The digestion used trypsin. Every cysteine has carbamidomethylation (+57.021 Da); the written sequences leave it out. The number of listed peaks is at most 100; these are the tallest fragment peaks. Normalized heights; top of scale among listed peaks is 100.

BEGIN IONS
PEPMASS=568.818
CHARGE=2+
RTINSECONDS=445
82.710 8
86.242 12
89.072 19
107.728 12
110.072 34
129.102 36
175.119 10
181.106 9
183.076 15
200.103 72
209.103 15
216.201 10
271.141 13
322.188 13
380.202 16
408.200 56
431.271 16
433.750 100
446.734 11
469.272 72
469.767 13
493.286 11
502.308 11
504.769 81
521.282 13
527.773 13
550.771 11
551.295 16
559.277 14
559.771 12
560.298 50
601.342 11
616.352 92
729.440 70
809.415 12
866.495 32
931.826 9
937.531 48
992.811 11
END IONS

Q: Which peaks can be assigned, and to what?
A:
y4 431.271
y5 +A 502.308
y6 +N 616.352
y7 +I 729.440
y8 +H 866.495
y8²⁺ 433.750
y9 +A 937.531
y9²⁺ 469.272
b2 +AQ 200.103
b3 +A 271.141
b4 +H 408.200
b5 +I 521.282
y1-H2O 129.102
b2-NH3 183.076
a4 380.202
a5 493.286
precursor-NH3²⁺ 560.298
internal AH 209.103
internal AHI 322.188
imm. H 110.072

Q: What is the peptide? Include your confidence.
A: AQAHINAGARK
Certainty: almost certain, 99%

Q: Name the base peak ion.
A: The ion y8²⁺ gives the peak at m/z 433.750; it corresponds to the last 8 residues (HINAGARK), charge 2+.

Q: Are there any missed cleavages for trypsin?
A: Number missed: 1, directly after R10.

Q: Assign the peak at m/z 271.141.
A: You are looking at b3 at m/z 271.141, which corresponds to the first 3 residues (AQA), charge 1+.